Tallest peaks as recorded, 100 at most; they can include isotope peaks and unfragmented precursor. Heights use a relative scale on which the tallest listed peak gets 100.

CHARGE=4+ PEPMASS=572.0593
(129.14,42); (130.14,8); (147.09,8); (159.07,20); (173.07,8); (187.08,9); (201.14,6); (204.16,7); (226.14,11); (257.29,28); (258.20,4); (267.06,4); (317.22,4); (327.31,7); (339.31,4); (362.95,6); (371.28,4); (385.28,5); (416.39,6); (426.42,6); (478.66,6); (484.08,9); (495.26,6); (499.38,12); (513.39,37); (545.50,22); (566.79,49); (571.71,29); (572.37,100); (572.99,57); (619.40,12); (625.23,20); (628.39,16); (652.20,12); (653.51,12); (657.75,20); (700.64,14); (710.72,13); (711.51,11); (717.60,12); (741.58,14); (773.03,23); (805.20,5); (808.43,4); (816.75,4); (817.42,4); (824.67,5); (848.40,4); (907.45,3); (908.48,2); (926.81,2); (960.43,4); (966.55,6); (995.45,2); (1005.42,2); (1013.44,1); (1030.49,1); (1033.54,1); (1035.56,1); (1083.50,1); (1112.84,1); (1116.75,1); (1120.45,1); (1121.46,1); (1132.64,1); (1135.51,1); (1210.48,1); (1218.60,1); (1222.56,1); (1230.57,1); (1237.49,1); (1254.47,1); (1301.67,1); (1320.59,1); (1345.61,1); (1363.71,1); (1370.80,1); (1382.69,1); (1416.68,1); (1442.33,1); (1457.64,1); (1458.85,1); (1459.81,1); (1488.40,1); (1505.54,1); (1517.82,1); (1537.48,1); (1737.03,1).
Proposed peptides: {"SVKPQLAQGRSS[Phospho]PQLDPLRK": "85%", "SVKPQLAQGRS[Phospho]SPQLDPLRK": "10%"}
PTMs: phosphorylation on S12; Calculated monoisotopic mass: 2284.2053 Da; Share of listed intensity explained: 41%; Backbone bonds with an ion: 12 of 19; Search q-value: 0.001; Order not shown by the fragments: S1-V2, P4-L6, G9-S11, P13-Q14, L18-R19
Ions assigned (top candidate):
- 129.14: y1-18
- 147.09: y1
- 159.07: a2
- 187.08: b2
- 257.29: y4^2
- 327.31: b6^2
- 362.95: b7^2
- 371.28: y6^2
- 385.28: b11^3
- 416.39: y3
- 478.66: y12^3
- 484.08: y8^2
- 495.26: y4-18
- 513.39: y4
- 628.39: y5
- 653.51: b6
- 657.75: y17^3
- 700.64: y18^3 or b13-17^2
- 717.60: y12^2
- 741.58: y6
- 773.03: b14^2
- 816.75: y14^2
- 966.55: y8
- 1035.56: y9-98

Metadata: Sample organism: Mus musculus. Experimental condition: strain: TX1072 female embryonic stem cell line or derived clone; material: embryonic stem cell nuclear extract; extract: anti-FLAG immunoprecipitation, on-bead digest. The protein sample was treated with trypsin for digestion. Measured on Orbitrap Fusion (HCD). The fragment scans are low resolution (about ±0.5 m/z).